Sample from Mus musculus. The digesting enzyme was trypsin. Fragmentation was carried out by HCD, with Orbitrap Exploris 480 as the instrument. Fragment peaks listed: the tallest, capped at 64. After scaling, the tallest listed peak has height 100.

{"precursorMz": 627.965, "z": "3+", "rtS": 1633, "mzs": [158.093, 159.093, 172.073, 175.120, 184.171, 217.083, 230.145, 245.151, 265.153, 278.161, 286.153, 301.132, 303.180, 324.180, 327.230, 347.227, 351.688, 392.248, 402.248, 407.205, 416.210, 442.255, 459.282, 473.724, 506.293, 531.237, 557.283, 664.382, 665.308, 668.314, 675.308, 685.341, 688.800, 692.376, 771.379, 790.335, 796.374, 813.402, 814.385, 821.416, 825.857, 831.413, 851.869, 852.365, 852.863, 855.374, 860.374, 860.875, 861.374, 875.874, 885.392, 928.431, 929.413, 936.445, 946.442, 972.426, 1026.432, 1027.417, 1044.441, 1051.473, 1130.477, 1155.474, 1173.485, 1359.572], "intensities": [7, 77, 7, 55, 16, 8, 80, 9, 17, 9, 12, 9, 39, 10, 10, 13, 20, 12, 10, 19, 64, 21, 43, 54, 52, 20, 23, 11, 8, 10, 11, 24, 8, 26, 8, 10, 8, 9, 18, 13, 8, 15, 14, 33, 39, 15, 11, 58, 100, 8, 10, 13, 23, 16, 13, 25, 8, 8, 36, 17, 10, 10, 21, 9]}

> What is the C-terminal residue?
R (arginine).

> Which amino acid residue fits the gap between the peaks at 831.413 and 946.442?
A residue mass of 115.027, that of aspartate (D), matches the observed gap of 115.029.

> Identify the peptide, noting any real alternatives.
1. (tmtpro)-SNWEDDEQDRQR (confidence 99%)

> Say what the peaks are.
y1-NH3 (158.093), imm(W) (159.093), y1 (175.120), y3(2+) (230.145), y2-NH3 (286.153), internal NW (301.132), y2 (303.180), y5(2+) (351.688), b1 (392.248), y6-H2O(2+) (407.205), y6(2+) (416.210), y3-NH3 (442.255), y3 (459.282), y7(2+) (473.724), b2 (506.293), y8(2+) (531.237), y4-NH3 (557.283), a3 (664.382), y5-NH3 (685.341), y10(2+) (688.800), b3 (692.376), y6-H2O (813.402), y6-NH3 (814.385), b4 (821.416), y6 (831.413), y7-H2O (928.431), y7-NH3 (929.413), b5 (936.445), y7 (946.442), y8-NH3 (1044.441), b6 (1051.473), y9-NH3 (1173.485), y10-NH3 (1359.572)

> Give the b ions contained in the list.
b1, b2, b3, b4, b5 and b6.